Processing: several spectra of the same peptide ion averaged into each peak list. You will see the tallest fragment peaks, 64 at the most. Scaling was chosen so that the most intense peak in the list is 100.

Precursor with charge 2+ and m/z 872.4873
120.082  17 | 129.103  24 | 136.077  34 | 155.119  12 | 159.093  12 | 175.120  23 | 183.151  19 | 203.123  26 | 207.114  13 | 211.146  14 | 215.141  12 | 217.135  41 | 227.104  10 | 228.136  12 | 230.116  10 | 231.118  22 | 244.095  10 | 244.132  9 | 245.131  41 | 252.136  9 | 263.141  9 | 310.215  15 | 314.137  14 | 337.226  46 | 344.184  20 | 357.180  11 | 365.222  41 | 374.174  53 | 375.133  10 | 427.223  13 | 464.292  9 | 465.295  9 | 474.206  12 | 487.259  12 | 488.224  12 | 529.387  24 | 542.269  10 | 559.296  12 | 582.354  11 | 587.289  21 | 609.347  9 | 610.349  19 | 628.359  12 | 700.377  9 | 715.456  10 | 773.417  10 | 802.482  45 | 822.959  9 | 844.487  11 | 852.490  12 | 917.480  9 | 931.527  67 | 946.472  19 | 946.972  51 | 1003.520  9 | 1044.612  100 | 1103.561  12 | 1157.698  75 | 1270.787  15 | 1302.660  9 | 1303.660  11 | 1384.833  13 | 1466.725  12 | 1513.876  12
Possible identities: {"VMENLLLESADKLLR": "very strong"}
Mods: none
Chemical formula: C76H134N20O24S
Intensity explained: 41%
Backbone bonds with an ion: 11 of 14
Taxon: Escherichia coli
Ion assignments: 175.120 -> y1, 203.123 -> a2, 231.118 -> b2, 357.180 -> internal-ENL, 375.133 -> internal-MEN, 474.206 -> b4, 488.224 -> internal-MENL, 529.387 -> y4, 559.296 -> a5, 587.289 -> b5, 700.377 -> b6, 715.456 -> y6, 802.482 -> y7, 822.959 -> y14(2+), 931.527 -> y8, 1044.612 -> y9, 1157.698 -> y10, 1270.787 -> y11, 1384.833 -> y12, 1513.876 -> y13

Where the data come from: In terms of species, the sample is from Escherichia coli. Fragmentation used: HCD.